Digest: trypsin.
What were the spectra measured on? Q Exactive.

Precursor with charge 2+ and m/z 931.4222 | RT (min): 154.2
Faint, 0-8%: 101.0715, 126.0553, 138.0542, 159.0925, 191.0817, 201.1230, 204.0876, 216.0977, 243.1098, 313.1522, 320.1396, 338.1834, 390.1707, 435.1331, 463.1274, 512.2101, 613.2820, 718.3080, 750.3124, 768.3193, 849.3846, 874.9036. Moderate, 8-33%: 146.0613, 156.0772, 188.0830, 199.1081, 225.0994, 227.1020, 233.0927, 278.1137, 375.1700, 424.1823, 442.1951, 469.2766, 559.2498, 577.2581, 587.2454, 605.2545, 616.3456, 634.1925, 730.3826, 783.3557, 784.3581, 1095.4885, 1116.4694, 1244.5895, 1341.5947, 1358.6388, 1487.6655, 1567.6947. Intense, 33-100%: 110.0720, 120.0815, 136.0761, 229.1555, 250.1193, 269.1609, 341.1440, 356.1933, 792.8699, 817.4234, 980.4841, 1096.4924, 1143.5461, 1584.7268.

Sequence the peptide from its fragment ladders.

Since the precursor at m/z 931.4222 has charge 2+, its neutral mass is 1860.830 Da.

y series, read from the C-terminus, starting from water plus a proton (19.018):
y2 269.1609: +250.1431 = a gap that could be H + L/I
y3 356.1933: +87.0324 = S
y4 469.2766: +113.0833 = L/I
y5 616.3456: +147.0690 = F
y6 730.3826: +114.0370 = N
y7 817.4234: +87.0408 = S
y8 980.4841: +163.0607 = Y
y9 1143.5461: +163.0620 = Y
y10 1244.5895: +101.0434 = T
y11 1358.6388: +114.0493 = N
y13 1584.7268: +226.0880 = a gap that could be E + P
From: last y ion; to: whole peptide (MH+); difference: 277.11 = a gap that could be N + Y

The b series is read from the N-terminus and starts from a proton (1.007):
b2 278.1137: +277.1064 = a gap that could be N + Y
b3 375.1700: +97.0563 = P

From b 375.1700, y 1358.6388 and the neutral mass: 129.04 = E

That gives [gap 277.1064]PENTYYSNFLS[gap 250.1431]; these steps do not settle the rest. Any L could be I.

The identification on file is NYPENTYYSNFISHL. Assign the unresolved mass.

NY accounts for the 277.1064 gap (calc. 277.106).
HL accounts for the 250.1431 gap (calc. 250.143).
Its calculated mass is 1860.832 Da, and the precursor gives 1860.830.

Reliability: very strong, 99%
Marked peaks:
250.1193 → a2
120.0815 → imm. F
136.0761 → imm. Y
792.8699 → y13++
1584.7268 → y13
980.4841 → y8
110.0720 → imm. H
356.1933 → y3
269.1609 → y2
341.1440 → internal PEN
817.4234 → y7
1143.5461 → y9
199.1081 → internal PE-CO
1358.6388 → y11
227.1020 → internal PE
784.3581 → y13-NH3++
1244.5895 → y10
225.0994 → internal SH
442.1951 → internal PENT
278.1137 → b2
469.2766 → y4
375.1700 → b3
605.2545 → internal PENTY
616.3456 → y5
730.3826 → y6
1567.6947 → y13-NH3
338.1834 → y3-H2O
768.3193 → internal PENTYY
201.1230 → internal IS
216.0977 → internal NT